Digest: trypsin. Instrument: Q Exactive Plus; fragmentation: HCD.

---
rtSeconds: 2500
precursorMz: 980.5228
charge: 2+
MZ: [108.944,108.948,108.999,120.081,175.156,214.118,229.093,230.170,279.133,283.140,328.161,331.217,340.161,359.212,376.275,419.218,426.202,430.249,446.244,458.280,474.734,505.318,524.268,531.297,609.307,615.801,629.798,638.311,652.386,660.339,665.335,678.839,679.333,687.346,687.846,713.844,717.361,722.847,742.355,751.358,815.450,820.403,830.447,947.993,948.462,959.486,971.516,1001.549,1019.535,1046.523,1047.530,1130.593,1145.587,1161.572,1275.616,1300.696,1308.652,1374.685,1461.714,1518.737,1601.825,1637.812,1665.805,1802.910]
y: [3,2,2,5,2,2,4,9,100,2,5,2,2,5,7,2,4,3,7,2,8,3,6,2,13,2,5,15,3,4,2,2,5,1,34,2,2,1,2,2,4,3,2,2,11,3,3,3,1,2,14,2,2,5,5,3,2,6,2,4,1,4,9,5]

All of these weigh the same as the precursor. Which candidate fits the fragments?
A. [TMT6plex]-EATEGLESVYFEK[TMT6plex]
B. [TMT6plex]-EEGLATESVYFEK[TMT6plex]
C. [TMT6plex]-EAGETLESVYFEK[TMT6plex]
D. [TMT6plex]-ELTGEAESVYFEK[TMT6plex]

[TMT6plex]-EATEGLESVYFEK[TMT6plex] (A). For the b and y ions, the match counts are 18 for A, 13 for B, 15 for C and 13 for D.

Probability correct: 99%
Fragment annotation: 120.081 [imm. F], 230.170 [intact tag], 331.217 [a1], 359.212 [b1], 376.275 [y1], 430.249 [b2], 505.318 [y2], 531.297 [b3], 652.386 [y3], 660.339 [b4], 717.361 [b5], 815.450 [y4], 830.447 [b6], 959.486 [b7], 971.516 [prec-H2O²⁺], 1001.549 [y6], 1046.523 [b8], 1130.593 [y7], 1145.587 [b9], 1300.696 [y9], 1308.652 [b10], 1601.825 [y12]